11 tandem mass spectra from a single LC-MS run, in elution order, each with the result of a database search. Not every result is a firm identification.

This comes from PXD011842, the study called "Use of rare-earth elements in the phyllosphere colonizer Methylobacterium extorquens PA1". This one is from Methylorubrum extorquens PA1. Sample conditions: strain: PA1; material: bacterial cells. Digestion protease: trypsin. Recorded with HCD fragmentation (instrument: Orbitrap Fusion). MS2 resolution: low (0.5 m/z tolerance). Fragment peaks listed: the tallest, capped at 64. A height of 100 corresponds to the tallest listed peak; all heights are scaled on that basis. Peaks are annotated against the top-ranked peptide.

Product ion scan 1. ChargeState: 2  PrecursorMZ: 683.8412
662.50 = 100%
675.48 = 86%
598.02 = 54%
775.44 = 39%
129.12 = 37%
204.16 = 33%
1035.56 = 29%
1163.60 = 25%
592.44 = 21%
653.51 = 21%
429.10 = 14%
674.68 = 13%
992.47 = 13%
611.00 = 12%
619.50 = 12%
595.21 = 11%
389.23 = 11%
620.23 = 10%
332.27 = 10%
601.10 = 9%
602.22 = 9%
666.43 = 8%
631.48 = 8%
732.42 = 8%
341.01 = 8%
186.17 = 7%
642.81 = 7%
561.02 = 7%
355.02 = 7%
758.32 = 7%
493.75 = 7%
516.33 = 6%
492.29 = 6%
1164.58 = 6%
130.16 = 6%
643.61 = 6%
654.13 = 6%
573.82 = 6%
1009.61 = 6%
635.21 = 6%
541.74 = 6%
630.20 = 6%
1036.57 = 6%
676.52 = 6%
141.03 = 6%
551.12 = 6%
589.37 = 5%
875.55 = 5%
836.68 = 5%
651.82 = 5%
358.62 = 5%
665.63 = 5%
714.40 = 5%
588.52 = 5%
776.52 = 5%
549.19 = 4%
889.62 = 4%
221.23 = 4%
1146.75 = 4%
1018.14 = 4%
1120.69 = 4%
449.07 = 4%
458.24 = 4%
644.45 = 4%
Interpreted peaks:
- 129.12: y1-H2O
- 186.17: y2-H2O
- 204.16: y2
- 332.27: y3
- 492.29: b3
- 516.33: y9++
- 549.19: b4
- 592.44: y5
- 598.02: y10++
- 611.00: b10++
- 674.68: parent-H2O++
- 758.32: b6-NH3
- 775.44: b6
- 776.52: b6 13C
- 875.55: y8
- 1035.56: b8
- 1036.57: b8 13C
- 1163.60: b9
- 1164.58: b9 13C
Candidate peptides: {"[Carbamyl]-EYRGPEPYKGK": "65%", "anything else": "35%"}

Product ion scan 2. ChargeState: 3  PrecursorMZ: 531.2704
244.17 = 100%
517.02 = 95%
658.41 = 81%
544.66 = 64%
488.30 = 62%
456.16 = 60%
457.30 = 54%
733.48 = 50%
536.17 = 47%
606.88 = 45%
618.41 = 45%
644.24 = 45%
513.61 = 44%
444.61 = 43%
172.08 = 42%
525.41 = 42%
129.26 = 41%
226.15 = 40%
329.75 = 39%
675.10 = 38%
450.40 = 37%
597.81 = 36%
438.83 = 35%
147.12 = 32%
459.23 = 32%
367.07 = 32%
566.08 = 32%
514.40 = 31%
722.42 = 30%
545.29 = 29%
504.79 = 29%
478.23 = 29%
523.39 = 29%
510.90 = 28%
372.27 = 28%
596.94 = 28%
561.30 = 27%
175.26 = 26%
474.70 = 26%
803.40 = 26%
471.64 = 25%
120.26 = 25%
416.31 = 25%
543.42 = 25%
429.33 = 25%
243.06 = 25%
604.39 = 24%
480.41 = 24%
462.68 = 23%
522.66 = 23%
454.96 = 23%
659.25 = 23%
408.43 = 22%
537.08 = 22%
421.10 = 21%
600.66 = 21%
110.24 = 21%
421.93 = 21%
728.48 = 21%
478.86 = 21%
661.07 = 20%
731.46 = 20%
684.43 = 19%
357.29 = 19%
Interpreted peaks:
- 110.24: imm H
- 120.26: imm F
- 147.12: y1
- 172.08: b2
- 226.15: y2-H2O
- 243.06: b3
- 244.17: y2
- 357.29: y3
- 513.61: y9++
- 525.41: parent-H2O+++
- 544.66: b11++
- 566.08: b6
- 606.88: y11++
- 618.41: b12++
- 675.10: b13++
- 722.42: b8
- 733.48: y6
Candidate peptides: {"[Carbamyl]-GAAHGEVGHTQFLPK": "85%", "anything else": "15%"}

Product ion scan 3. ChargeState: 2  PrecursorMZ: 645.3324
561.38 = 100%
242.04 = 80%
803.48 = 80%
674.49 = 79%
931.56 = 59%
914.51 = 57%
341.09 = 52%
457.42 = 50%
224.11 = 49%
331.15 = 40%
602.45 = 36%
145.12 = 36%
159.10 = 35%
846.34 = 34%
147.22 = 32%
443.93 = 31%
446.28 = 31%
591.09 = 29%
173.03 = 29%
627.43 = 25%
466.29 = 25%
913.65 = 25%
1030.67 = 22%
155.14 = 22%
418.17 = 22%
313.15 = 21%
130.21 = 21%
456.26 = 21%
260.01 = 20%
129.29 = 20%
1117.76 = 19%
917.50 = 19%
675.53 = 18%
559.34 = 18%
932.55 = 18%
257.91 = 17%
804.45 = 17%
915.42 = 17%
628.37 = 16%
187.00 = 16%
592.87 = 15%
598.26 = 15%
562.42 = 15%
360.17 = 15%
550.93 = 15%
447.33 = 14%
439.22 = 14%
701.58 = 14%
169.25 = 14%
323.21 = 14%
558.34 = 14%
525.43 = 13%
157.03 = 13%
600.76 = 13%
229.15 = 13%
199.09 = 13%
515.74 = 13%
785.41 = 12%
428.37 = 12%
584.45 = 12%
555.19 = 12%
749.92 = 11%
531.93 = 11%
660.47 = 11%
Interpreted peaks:
- 130.21: y1-NH3
- 145.12: a2
- 147.22: y1
- 155.14: b2-H2O
- 173.03: b2
- 428.37: y4-H2O
- 446.28: y4
- 466.29: y8++
- 559.34: y10++
- 561.38: y5
- 562.42: y5 13C
- 674.49: y6
- 675.53: y6 13C
- 803.48: y7
- 804.45: y7 13C
- 931.56: y8
- 932.55: y8 13C
- 1030.67: y9
- 1117.76: y10
Candidate peptides: {"ATSVQEIN[Deamidated]DAIK": "98%"}

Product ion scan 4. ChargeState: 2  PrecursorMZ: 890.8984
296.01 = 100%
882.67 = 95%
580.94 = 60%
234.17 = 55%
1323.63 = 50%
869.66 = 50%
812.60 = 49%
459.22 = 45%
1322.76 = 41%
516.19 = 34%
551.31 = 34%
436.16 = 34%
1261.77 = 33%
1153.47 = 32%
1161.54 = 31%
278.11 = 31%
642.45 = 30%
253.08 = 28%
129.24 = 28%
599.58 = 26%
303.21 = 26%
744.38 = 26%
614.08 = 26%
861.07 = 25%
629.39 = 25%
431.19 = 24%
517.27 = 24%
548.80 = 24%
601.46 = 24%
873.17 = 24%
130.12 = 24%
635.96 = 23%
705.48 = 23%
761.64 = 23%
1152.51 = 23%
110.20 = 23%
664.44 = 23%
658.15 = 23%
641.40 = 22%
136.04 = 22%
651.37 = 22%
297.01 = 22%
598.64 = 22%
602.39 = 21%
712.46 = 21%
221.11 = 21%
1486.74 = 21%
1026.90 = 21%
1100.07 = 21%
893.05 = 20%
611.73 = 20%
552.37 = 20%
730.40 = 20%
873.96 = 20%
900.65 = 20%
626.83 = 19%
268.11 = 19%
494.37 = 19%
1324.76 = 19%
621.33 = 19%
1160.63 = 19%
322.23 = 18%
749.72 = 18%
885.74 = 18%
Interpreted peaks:
- 110.20: imm H
- 129.24: y1-H2O
- 136.04: imm Y
- 234.17: y2
- 268.11: a2
- 278.11: b2-H2O
- 296.01: b2
- 431.19: a3
- 436.16: y4
- 459.22: b3
- 516.19: b4
- 551.31: y5
- 629.39: b5
- 664.44: y6
- 712.46: b6-H2O
- 730.40: b6
- 1152.51: y10
- 1322.76: y12
Candidate peptides: {"[Carbamyl]-DHYGLTQC[Carbamidomethyl]VIDSDSK": "85%", "anything else": "15%"}

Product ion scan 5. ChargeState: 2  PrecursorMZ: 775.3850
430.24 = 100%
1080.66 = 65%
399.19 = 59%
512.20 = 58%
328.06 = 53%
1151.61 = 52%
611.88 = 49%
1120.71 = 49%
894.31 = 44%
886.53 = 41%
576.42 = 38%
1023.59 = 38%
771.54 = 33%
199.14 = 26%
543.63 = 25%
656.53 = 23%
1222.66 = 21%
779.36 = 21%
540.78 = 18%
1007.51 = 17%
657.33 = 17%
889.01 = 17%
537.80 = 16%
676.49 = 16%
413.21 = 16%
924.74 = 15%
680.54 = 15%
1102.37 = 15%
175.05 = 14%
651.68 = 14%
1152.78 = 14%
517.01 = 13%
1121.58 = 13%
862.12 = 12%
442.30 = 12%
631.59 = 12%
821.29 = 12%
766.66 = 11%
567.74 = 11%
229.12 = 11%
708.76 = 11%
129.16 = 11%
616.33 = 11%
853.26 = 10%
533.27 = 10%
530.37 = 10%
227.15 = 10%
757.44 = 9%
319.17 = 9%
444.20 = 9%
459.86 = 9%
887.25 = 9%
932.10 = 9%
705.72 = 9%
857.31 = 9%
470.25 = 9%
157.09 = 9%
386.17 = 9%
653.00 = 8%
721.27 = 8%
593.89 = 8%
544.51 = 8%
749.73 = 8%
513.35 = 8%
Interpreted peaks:
- 157.09: y1-H2O
- 175.05: y1
- 199.14: b2
- 328.06: b3
- 399.19: b4
- 430.24: y4
- 442.30: a5
- 470.25: b5
- 512.20: y9++
- 540.78: y10++
- 576.42: y11++
- 611.88: y12++
- 656.53: y6
- 676.49: y13++
- 766.66: parent-H2O++
- 771.54: y7
- 779.36: b8
- 886.53: y8
- 894.31: b9
- 1007.51: b10
- 1023.59: y9
- 1080.66: y10
- 1120.71: b11
- 1121.58: b11 13C
- 1151.61: y11
- 1152.78: y11 13C
- 1222.66: y12
Candidate peptides: {"[Formyl]-AVEAAGHDDLLPGTR": "85%", "anything else": "15%"}

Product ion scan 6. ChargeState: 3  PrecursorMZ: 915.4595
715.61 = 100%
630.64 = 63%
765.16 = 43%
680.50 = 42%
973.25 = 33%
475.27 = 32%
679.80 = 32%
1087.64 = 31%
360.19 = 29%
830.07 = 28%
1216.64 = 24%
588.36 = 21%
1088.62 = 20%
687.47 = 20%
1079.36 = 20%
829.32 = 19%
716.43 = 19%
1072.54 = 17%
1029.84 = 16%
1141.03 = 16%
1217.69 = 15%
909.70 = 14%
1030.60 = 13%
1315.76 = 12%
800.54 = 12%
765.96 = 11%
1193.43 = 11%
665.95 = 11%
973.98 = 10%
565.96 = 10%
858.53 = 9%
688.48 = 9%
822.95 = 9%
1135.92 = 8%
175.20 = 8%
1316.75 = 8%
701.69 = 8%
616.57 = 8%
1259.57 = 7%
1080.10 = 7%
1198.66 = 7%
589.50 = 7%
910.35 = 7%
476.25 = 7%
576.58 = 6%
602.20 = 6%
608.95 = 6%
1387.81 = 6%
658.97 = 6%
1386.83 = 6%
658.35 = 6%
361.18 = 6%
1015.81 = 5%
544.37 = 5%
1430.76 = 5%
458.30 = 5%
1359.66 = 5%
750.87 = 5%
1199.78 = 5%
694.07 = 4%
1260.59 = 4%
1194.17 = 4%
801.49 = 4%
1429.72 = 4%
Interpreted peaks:
- 175.20: y1
- 360.19: y3
- 361.18: y3 13C
- 475.27: y4
- 476.25: y4 13C
- 544.37: y10++
- 565.96: b10++
- 588.36: y5
- 589.50: y5 13C
- 602.20: b5
- 608.95: y11++
- 630.64: b11++
- 658.35: y12++
- 679.80: b12++
- 687.47: y6
- 688.48: y6 13C
- 694.07: y13++
- 715.61: b13++
- 765.16: b14++
- 800.54: y7
- 801.49: y7 13C
- 822.95: y23+++
- 829.32: b15++
- 909.70: parent-H2O+++
- 973.25: b18++
- 1029.84: b19++
- 1030.60: y9
- 1072.54: y20++
- 1079.36: b20++
- 1087.64: y10
- 1088.62: y10 13C
- 1135.92: b21++
- 1141.03: y21++
- 1193.43: b22++
- 1198.66: y11-H2O
- 1199.78: y11-H2O 13C
- 1216.64: y11
- 1217.69: y11 13C
- 1259.57: b11
- 1260.59: b11 13C
- 1315.76: y12
- 1316.75: y12 13C
- 1386.83: y13
- 1387.81: y13 13C
- 1429.72: b13
Candidate peptides: {"YDSVHGRFPAEVAVEGDDIVIN[Deamidated]GKR": "98%"}

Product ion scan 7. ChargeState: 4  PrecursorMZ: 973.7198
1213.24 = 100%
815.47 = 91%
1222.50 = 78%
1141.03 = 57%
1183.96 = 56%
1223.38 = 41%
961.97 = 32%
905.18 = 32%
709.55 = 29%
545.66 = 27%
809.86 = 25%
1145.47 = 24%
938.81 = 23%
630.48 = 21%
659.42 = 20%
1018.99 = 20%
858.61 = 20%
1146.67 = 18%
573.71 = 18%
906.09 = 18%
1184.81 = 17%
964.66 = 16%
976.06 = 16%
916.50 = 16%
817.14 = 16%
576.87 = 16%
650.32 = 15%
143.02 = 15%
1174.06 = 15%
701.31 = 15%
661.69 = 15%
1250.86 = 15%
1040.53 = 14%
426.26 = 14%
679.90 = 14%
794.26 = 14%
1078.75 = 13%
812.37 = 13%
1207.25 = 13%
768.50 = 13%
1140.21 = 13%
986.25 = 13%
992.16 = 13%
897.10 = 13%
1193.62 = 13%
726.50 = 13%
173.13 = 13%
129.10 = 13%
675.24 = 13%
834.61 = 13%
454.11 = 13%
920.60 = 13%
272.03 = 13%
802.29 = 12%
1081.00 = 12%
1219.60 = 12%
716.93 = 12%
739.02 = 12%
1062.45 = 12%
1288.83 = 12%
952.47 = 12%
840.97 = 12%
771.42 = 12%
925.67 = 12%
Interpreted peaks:
- 143.02: b2
- 426.26: y4
- 659.42: b13++
- 679.90: y19+++
- 815.47: y24+++
- 840.97: y16++
- 961.97: y18++
- 992.16: y29+++
- 1018.99: y19++
- 1141.03: y33+++
- 1145.47: y11
- 1146.67: y11 13C
- 1174.06: y23++
- 1183.96: y34+++
- 1213.24: y35+++
- 1222.50: y24++
- 1250.86: y36+++
Candidate peptides: {"AALSEGENFGRGQMPGGPVNIEYVSAN[Deamidated]PTGPMHVGHGR": "65%", "AALSEGENFGRGQMPGGPVNIEYVSANPTGPMHVGHGR isolated at M+1": "20%", "anything else": "15%"}

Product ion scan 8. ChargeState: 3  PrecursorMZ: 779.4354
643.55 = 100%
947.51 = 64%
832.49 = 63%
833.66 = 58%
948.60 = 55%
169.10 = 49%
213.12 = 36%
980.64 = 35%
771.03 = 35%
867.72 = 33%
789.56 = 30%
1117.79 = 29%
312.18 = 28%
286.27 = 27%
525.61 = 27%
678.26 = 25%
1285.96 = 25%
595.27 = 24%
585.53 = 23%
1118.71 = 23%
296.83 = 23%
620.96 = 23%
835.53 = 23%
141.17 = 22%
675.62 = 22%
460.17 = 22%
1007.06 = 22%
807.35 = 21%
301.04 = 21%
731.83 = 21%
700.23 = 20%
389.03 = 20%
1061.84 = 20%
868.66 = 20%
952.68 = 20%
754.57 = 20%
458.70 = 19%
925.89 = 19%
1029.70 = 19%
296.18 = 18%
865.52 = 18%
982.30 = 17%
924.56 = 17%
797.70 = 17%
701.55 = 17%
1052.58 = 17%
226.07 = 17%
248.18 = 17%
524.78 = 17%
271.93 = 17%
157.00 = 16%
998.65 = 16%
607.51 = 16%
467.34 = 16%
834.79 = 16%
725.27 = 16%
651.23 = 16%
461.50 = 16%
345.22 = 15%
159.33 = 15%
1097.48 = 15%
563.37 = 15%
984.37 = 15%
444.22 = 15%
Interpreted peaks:
- 248.18: y2
- 286.27: b3
- 595.27: y12++
- 607.51: y5
- 643.55: y13++
- 754.57: b9
- 832.49: y8
- 865.52: b20++
- 867.72: b10
- 868.66: b10 13C
- 947.51: y9
- 952.68: a11
- 980.64: b11
- 1117.79: y11
- 1118.71: y11 13C
- 1285.96: y13
Candidate peptides: {"ALTGEGPAGIIAPAGIN[Deamidated]GPAFLVTK": "95%"}

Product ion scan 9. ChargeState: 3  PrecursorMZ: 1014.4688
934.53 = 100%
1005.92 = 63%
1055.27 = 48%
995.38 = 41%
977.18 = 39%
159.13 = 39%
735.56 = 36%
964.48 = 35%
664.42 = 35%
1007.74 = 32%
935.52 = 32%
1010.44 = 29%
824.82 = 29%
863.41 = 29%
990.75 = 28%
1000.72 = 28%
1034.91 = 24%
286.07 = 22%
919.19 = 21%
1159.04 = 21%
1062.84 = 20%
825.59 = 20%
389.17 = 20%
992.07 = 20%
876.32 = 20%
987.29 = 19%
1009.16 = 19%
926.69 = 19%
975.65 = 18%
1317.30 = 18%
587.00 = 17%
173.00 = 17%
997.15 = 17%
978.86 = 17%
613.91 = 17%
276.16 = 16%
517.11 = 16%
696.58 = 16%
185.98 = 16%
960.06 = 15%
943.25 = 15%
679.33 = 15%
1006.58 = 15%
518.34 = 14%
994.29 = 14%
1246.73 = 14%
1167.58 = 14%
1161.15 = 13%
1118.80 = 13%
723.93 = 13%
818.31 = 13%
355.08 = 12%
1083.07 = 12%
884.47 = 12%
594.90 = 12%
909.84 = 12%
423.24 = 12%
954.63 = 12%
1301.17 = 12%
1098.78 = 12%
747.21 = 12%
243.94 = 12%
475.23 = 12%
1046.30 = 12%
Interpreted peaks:
- 159.13: imm W
- 173.00: b2
- 276.16: y2
- 286.07: b3
- 389.17: y3
- 517.11: y4
- 587.00: b5
- 664.42: y5
- 735.56: y6
- 863.41: y7
- 934.53: y8
- 935.52: y8 13C
- 977.18: b9
Candidate peptides: {"DGLWDAFN[Deamidated]GYHMGQTAENVAQAFQLTR": "60%", "DGLWDAFNGYHMGQTAEN[Deamidated]VAQAFQLTR": "15%", "DGLWDAFNGYHMGQ[Deamidated]TAENVAQAFQLTR": "5%", "anything else": "20%"}

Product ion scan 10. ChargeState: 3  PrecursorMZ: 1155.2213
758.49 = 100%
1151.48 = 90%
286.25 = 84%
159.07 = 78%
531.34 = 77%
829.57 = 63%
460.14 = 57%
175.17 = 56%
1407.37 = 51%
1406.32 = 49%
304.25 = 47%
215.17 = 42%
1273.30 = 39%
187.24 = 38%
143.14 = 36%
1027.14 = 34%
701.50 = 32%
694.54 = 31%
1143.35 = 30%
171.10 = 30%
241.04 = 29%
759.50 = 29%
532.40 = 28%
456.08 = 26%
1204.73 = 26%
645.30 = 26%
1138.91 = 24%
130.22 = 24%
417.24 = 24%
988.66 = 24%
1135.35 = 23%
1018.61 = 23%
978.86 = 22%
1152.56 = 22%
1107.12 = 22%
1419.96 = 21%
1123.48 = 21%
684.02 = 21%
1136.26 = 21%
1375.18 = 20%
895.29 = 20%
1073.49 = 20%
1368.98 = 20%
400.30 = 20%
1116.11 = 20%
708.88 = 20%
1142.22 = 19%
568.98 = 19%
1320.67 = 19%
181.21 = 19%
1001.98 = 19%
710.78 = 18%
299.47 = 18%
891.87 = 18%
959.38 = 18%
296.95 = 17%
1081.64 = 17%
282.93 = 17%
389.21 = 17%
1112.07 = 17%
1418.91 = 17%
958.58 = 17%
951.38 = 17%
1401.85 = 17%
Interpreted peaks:
- 159.07: imm W
- 175.17: y1
- 187.24: a2
- 215.17: b2
- 286.25: b3
- 304.25: y2
- 417.24: b4
- 460.14: y4
- 531.34: y5
- 532.40: y5 13C
- 701.50: y7
- 758.49: y8
- 759.50: y8 13C
- 829.57: y9
Candidate peptides: {"TIAMPADTNANGDIFGGWVLSQMDQAGGIAGVER isolated at M+1": "65%", "TIAMPADTNANGDIFGGWVLSQMDQ[Deamidated]AGGIAGVER": "15%", "TIAMPADTNAN[Deamidated]GDIFGGWVLSQMDQAGGIAGVER": "5%"}

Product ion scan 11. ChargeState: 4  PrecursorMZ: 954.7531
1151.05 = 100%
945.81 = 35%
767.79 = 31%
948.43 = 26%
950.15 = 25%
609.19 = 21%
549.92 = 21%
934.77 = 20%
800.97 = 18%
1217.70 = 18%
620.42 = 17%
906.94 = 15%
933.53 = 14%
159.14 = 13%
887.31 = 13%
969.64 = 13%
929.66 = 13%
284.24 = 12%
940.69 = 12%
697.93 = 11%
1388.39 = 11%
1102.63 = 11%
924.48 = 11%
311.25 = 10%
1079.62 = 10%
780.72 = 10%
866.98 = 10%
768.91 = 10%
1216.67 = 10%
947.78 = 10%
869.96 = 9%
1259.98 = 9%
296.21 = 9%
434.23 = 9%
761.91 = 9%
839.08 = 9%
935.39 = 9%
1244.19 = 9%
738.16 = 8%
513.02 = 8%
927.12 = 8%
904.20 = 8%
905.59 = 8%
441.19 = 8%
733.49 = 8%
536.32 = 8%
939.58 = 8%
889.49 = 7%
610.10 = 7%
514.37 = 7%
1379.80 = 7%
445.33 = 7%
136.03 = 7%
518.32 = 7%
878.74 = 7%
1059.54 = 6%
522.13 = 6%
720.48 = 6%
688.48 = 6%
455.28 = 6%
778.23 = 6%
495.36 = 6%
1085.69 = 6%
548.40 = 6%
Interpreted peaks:
- 136.03: imm Y
- 609.19: y13++
- 620.42: b6
- 720.48: y7
- 733.49: b7
- 767.79: y24+++
- 889.49: y18++
- 929.66: y10-H2O
- 947.78: y10
- 950.15: parent-H2O++++
- 1059.54: b9
- 1151.05: y24++ or b22++
- 1216.67: y13
Candidate peptides: {"GTQYVAIYYGVGGWPGVGLVFDLADPTAGLGAVGAFKK isolated at M+1": "90%"}